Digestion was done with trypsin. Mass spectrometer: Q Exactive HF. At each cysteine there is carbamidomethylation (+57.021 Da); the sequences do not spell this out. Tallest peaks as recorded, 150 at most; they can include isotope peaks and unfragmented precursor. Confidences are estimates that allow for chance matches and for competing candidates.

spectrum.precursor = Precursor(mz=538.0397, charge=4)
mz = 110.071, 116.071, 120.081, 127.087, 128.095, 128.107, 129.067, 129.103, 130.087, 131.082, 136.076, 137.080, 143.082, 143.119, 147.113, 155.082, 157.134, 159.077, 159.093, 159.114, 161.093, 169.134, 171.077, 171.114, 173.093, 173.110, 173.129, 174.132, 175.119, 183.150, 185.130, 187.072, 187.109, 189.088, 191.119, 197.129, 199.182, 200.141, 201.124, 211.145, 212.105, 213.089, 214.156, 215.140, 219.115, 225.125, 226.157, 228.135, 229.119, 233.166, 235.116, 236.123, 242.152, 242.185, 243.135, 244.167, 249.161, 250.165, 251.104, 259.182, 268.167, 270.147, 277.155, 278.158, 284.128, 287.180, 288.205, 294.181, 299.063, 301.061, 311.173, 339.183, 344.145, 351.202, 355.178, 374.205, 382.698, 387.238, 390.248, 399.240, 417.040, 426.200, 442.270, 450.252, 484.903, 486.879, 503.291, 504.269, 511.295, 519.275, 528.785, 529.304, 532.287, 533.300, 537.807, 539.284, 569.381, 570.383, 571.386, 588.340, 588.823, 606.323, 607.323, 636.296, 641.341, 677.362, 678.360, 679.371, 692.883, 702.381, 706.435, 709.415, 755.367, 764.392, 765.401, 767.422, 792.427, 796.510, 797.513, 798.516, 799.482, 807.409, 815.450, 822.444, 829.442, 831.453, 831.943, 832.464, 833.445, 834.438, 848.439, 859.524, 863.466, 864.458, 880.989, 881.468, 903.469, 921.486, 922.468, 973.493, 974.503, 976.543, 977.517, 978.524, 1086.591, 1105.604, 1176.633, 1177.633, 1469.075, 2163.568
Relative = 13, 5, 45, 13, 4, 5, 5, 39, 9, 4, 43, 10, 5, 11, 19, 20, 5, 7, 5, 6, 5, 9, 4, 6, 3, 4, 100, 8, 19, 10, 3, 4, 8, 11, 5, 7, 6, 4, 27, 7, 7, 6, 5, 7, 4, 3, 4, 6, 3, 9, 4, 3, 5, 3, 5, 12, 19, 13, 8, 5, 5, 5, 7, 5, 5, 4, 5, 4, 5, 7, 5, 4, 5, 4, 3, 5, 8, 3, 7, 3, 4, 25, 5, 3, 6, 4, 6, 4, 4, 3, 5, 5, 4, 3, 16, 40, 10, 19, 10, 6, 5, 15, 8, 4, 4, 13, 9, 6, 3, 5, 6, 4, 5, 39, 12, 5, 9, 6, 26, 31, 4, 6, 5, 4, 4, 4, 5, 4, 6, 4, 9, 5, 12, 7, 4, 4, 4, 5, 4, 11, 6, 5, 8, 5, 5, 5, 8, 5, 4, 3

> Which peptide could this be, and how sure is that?
  SLSTVEDLKAEIVSASESRK (0.99)

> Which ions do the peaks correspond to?
129.103 y1-H2O; 130.087 y1-NH3; 147.113 y1; 173.129 a2; 174.132 a2 13C; 201.124 b2; 270.147 b3-H2O; 339.183 y6^2; 344.145 internal VED; 382.698 y7^2; 390.248 y3; 442.270 internal LKAE; 588.823 y11^2; 606.323 y5; 607.323 y5 13C; 677.362 y6; 678.360 y6 13C; 709.415 y13^2; 764.392 y7; 765.401 y7 13C; 807.409 b16-NH3^2; 822.444 y15-H2O^2; 831.453 y15^2; 863.466 y8; 880.989 y16^2; 976.543 y9; 1105.604 y10; 1176.633 y11; 1177.633 y11 13C

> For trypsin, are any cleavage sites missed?
missed=2; after K9 and R19.

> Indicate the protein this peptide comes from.
A-kinase anchor protein 9 (AKAP9, Q99996), residues 564 to 583.

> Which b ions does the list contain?
b2.